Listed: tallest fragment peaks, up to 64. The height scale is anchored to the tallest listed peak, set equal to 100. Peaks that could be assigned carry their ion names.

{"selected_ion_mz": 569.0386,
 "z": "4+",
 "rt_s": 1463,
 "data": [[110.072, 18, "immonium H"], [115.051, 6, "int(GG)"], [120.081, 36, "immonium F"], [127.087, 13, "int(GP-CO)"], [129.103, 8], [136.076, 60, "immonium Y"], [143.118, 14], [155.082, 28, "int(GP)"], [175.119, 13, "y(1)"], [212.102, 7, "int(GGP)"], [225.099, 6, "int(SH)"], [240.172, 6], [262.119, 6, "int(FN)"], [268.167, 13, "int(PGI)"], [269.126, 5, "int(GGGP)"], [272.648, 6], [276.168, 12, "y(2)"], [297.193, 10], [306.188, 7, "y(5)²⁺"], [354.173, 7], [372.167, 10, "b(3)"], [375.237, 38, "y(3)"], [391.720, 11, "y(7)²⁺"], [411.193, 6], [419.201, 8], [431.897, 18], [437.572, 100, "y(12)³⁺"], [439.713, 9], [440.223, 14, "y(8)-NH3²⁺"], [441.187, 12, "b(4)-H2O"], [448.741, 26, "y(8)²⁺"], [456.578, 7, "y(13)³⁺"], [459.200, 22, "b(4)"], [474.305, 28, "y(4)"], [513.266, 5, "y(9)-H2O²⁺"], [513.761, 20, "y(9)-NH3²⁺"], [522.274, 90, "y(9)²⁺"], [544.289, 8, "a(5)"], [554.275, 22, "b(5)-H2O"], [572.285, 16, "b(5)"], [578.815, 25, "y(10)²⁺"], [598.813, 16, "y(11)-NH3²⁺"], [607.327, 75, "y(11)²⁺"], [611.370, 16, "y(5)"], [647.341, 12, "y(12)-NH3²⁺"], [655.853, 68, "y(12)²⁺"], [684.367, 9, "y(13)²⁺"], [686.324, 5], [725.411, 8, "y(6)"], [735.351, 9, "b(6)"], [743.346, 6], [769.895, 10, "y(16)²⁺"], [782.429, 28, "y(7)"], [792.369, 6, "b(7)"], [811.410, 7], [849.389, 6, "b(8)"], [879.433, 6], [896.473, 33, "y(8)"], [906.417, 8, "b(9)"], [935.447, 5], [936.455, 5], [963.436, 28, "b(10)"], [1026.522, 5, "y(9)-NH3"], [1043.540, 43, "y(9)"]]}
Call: FSHSIYGGGGPGIFNGNHVVTR (confidence 0.99)
Modified residues: none; Formula: C102H149N31O29; Calculated mass: 2272.1137 Da; Mass error: +5.1 ppm; Matched intensity: 89%; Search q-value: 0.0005; From protein: Methyl-coenzyme M reductase subunit beta (mcrB, Q6LWZ9); Position in protein: 362-383; Protein's organism: Methanococcus maripaludis; Measured neutral mass: 2272.125 Da; Termini: one end was not made by the enzyme; Order not shown by the fragments: F1-H3

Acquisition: The study's record names Nitratidesulfovibrio vulgaris str. Hildenborough and Methanococcus maripaludis S2. Experimental condition: treatment: monoculture; material: whole cells; medium: CCMA medium, anaerobic, 37 °C; time: stationary phase. The proteins had been digested by trypsin. Fragment spectra were generated by HCD and measured on Orbitrap Exploris 480.